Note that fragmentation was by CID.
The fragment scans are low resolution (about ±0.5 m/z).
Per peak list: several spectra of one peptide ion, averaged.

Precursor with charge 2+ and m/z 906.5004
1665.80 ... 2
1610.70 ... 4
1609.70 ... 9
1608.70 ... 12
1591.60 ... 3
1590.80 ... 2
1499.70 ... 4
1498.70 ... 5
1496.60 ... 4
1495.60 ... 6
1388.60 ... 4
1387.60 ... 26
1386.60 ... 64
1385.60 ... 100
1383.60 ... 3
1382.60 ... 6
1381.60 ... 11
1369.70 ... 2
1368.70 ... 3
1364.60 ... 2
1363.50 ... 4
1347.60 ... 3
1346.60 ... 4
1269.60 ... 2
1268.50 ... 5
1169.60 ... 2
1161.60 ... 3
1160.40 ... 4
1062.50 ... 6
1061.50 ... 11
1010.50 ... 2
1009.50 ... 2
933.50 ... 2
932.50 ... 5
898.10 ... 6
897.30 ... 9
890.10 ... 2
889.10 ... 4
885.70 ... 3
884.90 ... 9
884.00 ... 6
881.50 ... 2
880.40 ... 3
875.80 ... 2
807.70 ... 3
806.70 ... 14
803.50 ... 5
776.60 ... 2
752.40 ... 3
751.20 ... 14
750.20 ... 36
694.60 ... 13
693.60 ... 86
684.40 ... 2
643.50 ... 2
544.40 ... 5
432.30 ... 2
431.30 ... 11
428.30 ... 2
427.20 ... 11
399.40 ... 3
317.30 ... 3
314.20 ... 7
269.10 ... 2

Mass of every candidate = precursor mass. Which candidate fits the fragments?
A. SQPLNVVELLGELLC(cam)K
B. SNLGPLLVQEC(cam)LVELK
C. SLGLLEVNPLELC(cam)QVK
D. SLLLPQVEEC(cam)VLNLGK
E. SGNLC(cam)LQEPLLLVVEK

It's D: SLLLPQVEEC(cam)VLNLGK. Looking at matched b and y ions, we get 5 for A, 3 for B, 4 for C, 24 for D and 1 for E.

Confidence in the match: high, 99%
Identified fragments: 1385.60 is y12 | 693.60 is y12(2+) | 1386.60 is y12+i | 750.20 is y13(2+) | 806.70 is y14(2+) | 1608.70 is b14 | 431.30 is y4 | 427.20 is b4 | 1381.60 is b12 | 1061.50 is y9 | 897.30 is precursor-H2O(2+) | 1609.70 is b14+i | 314.20 is b3 | 1382.60 is b12+i | 1495.60 is b13 | 1062.50 is y9+i | 1498.70 is y13 | 544.40 is y5 | 1268.50 is b11 | 932.50 is y8 | 803.50 is y7 | 1160.40 is y10 | 1496.60 is b13+i | 1499.70 is y13+i | 1363.50 is b12-H2O | 1368.70 is y12-NH3 | 1591.60 is b14-NH3 | 880.40 is b8 | 399.40 is a4 | 1161.60 is y10+i | 317.30 is y3 | 933.50 is y8+i | 1269.60 is b11+i | 1009.50 is b9 | 1369.70 is y12-NH3+i | 428.30 is b4+i | 1169.60 is b10 | 1010.50 is b9+i | 1590.80 is b14-H2O | 1665.80 is b15 | 432.30 is y4+i | 881.50 is b8+i